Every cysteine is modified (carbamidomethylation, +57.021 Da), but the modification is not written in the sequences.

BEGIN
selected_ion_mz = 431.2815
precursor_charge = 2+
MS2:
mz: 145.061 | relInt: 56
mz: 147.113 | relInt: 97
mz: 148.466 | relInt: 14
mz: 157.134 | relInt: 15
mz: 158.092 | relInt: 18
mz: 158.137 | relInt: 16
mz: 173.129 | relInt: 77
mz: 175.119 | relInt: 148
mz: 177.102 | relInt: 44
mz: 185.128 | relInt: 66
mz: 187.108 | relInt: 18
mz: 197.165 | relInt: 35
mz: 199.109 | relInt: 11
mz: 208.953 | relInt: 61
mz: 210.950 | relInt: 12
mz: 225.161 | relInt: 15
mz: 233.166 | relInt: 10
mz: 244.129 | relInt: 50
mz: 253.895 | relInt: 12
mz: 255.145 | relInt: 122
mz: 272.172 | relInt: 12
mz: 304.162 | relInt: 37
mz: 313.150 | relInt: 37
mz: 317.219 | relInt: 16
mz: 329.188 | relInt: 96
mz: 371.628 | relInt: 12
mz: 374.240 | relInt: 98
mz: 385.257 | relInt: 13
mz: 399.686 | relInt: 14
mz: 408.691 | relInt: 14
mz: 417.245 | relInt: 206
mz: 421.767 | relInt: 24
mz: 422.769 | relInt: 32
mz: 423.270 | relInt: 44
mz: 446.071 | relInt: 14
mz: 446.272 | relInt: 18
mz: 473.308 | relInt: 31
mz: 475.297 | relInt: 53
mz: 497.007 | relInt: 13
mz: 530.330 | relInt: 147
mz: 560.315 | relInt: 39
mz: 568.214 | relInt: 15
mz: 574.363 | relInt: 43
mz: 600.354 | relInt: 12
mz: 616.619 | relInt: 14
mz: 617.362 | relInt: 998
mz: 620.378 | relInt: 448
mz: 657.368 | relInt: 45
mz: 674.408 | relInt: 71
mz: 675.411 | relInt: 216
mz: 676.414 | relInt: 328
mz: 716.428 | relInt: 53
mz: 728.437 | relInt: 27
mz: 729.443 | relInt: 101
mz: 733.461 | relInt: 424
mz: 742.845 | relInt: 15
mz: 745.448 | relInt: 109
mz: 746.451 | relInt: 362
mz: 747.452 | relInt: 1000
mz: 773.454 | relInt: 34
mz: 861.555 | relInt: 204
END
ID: no reliable match
Observed mass: 860.548 Da

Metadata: The sample was sourced from Mus musculus. Desthiobiotinylated in vitro transcribed RNA probes on streptavidin beads incubated with differentiated CAD or N2a cell lysate; eluates TCA-precipitated, microwave-assisted trypsin digestion; nanoAcquity UPLC with Q Exactive, HCD; MaxQuant label-free. Sample details: material: RNA pull-down eluate from differentiated neuronal cell lysate; extract: desthiobiotinylated RNA affinity purification. The enzyme used for digestion was trypsin. Spectra from Q Exactive HF. Processing: isotope clusters collapsed and converted to charge 1; other peaks left as measured.